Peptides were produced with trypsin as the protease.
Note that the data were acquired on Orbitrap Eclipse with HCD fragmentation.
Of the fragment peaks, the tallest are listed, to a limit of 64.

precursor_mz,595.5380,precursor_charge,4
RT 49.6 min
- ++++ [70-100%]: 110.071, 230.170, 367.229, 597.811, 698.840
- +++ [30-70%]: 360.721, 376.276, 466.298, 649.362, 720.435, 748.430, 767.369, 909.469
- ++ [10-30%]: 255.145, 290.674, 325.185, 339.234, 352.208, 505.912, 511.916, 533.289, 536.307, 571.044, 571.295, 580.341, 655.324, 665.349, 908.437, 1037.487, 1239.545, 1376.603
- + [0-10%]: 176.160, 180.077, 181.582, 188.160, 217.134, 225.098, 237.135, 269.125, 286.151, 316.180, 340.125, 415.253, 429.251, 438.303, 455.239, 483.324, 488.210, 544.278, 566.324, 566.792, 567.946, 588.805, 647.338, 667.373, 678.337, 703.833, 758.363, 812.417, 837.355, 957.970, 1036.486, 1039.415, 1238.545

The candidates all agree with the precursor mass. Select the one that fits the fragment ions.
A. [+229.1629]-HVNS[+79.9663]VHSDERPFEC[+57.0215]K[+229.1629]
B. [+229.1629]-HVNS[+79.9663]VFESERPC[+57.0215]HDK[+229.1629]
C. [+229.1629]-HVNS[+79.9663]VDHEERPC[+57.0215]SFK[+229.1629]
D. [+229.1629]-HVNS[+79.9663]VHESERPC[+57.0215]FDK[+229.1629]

A - [+229.1629]-HVNS[+79.9663]VHSDERPFEC[+57.0215]K[+229.1629].

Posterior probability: 95%
Ion assignments: 376.276 -> y1, 536.307 -> y2, 665.349 -> y3, 812.417 -> y4, 909.469 -> y5, 455.239 -> y5²⁺, 533.289 -> y6²⁺, 597.811 -> y7²⁺, 655.324 -> y8²⁺, 698.840 -> y9²⁺, 767.369 -> y10²⁺, 511.916 -> y10³⁺, 367.229 -> b1, 466.298 -> b2, 580.341 -> b3, 290.674 -> b3²⁺, 647.338 -> y3-H2O, 588.805 -> y7-H2O²⁺, 758.363 -> y10-H2O²⁺, 908.437 -> y13-H3PO4²⁺, 957.970 -> y14-H3PO4²⁺, 649.362 -> b4-H3PO4, 325.185 -> b4-H3PO4²⁺, 748.430 -> b5-H3PO4, 544.278 -> b8-H3PO4²⁺, 339.234 -> a1, 438.303 -> a2, 571.044 -> precursor-H3PO4⁴⁺, 225.098 -> HS internal, 237.135 -> VH internal, 286.151 -> ER internal, 340.125 -> HSD internal, 488.210 -> SDER internal, 110.071 -> imm H, 230.170 -> intact tag, 571.295 -> precursor-H3PO4⁴⁺ 13C